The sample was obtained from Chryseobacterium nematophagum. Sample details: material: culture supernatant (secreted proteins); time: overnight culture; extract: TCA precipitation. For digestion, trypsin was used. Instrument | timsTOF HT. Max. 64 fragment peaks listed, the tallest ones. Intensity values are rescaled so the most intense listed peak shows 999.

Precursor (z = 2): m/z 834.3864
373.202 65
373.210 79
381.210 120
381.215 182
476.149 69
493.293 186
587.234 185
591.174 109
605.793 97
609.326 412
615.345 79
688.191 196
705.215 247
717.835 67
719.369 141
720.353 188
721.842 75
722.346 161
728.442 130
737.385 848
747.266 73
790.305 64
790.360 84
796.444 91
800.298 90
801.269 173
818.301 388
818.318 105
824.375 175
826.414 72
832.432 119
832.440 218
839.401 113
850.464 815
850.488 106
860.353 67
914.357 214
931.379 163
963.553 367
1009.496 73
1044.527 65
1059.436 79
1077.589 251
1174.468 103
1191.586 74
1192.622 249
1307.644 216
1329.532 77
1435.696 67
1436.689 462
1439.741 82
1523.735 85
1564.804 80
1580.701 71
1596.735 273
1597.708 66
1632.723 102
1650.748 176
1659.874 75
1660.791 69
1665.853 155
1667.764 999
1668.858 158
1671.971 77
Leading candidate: AC[Carbamidomethyl]EDDNLIQDLFSK
Estimated probability: 0.99
PTMs: carbamidomethylation on C2
Elemental formula: C70H110N18O27S
Precursor mass error: +4.4 ppm
Share of listed intensity explained: 67%
Backbone bonds with an ion: 11 of 13
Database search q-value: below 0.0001
From protein: Immunity protein 51 (D1631_14970, A0A3M7L7Z2)
Location: 99-112
Organism: Chryseobacterium nematophagum
Order not shown by the fragments: F12-K14
Fragment matches:
373.202 65 n/a
373.210 79 n/a
381.210 120 n/a
381.215 182 y3
476.149 69 b4
493.293 186 n/a
587.234 185 n/a
591.174 109 b5
605.793 97 n/a
609.326 412 y5
615.345 79 n/a
688.191 196 b6-NH3
705.215 247 b6
717.835 67 n/a
719.369 141 y6-H2O
720.353 188 y6-NH3
721.842 75 n/a
722.346 161 n/a
728.442 130 n/a
737.385 848 y6
747.266 73 n/a
790.305 64 a7
790.360 84 y13-NH3²⁺
796.444 91 n/a
800.298 90 b7-H2O
801.269 173 b7-NH3
818.301 388 b7
818.318 105 n/a
824.375 175 n/a
826.414 72 n/a
832.432 119 n/a
832.440 218 y7-H2O
839.401 113 n/a
850.464 815 y7
850.488 106 n/a
860.353 67 n/a
914.357 214 b8-NH3
931.379 163 b8
963.553 367 y8
1009.496 73 n/a
1044.527 65 n/a
1059.436 79 b9
1077.589 251 y9
1174.468 103 b10
1191.586 74 n/a
1192.622 249 y10
1307.644 216 y11
1329.532 77 n/a
1435.696 67 n/a
1436.689 462 y12
1439.741 82 n/a
1523.735 85 n/a
1564.804 80 n/a
1580.701 71 n/a
1596.735 273 y13
1597.708 66 n/a
1632.723 102 n/a
1650.748 176 n/a
1659.874 75 n/a
1660.791 69 n/a
1665.853 155 n/a
1667.764 999 precursor
1668.858 158 n/a
1671.971 77 n/a